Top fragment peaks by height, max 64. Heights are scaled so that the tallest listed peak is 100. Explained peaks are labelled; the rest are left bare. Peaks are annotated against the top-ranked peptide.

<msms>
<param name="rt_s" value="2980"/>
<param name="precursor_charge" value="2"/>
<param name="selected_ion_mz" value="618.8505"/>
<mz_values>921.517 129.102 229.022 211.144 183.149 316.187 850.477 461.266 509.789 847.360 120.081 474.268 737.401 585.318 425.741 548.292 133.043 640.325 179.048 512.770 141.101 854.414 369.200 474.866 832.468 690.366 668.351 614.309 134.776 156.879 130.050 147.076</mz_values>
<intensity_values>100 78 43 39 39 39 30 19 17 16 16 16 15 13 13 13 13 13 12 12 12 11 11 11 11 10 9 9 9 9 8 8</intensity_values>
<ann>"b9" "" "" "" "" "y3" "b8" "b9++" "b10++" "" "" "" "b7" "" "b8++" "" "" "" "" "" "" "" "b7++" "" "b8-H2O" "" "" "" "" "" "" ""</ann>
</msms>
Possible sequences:
* KTHLGEALAPLS (90%)
Chemical formula: C55H93N15O17
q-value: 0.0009
Species: Homo sapiens

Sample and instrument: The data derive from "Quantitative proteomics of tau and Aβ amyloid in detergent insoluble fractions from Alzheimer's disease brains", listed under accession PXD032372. In terms of species, the sample is from Homo sapiens. The protease here was Lys-N. The fragmentation method was HCD, and the measurements were made on Orbitrap Eclipse.